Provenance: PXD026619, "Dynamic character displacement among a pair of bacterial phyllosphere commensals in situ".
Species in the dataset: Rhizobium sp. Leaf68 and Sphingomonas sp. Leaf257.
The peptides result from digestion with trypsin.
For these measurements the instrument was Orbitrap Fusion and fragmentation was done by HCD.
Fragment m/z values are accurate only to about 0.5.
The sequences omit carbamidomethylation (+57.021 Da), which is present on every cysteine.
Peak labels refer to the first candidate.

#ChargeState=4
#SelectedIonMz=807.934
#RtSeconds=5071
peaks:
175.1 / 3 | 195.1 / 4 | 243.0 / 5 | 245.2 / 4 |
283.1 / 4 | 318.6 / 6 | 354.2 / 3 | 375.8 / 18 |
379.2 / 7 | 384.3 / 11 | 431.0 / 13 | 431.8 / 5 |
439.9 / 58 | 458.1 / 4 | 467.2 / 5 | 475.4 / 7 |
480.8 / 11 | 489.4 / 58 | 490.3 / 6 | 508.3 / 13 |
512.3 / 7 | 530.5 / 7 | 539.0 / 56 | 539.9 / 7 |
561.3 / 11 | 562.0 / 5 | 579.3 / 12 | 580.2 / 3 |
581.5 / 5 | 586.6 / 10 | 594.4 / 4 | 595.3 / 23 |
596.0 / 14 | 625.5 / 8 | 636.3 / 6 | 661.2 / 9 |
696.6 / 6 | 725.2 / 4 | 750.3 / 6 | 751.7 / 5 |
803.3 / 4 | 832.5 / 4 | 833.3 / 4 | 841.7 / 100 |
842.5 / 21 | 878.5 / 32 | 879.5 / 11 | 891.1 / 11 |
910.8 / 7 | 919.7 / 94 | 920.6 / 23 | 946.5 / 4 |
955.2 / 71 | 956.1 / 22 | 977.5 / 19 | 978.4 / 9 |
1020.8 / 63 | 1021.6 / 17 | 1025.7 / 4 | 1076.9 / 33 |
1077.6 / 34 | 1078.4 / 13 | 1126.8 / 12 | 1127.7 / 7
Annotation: 175.1 -> y1; 512.3 -> y4; 625.5 -> y5; 841.7 -> y15^2; 891.1 -> y16^2; 919.7 -> y17^2; 955.2 -> y18^2; 1020.8 -> y19^2; 1076.9 -> y20^2; 1126.8 -> y21^2; 195.1 -> b2; 379.2 -> b4; 508.3 -> b5; 579.3 -> b6; 636.3 -> b7; 750.3 -> b8; 375.8 -> b8^2; 878.5 -> b9; 439.9 -> b9^2; 977.5 -> b10; 489.4 -> b10^2; 539.0 -> b11^2; 595.3 -> b12^2; 661.2 -> b13^2; 696.6 -> b14^2; 832.5 -> y15-H2O^2; 561.3 -> b6-H2O; 580.2 -> b6 isotope; 879.5 -> b9 isotope; 978.4 -> b10 isotope
Potential peptides:
1) HGIAEAGNQVVLMAGVPFRTPGSTNVLHVTR, 0.99
Elemental formula: C141H230N44O41S
Calculated mass: 3227.6986 Da
Backbone bonds with an ion: 17 of 30
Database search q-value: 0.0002
Precursor neutral mass: 3227.707 Da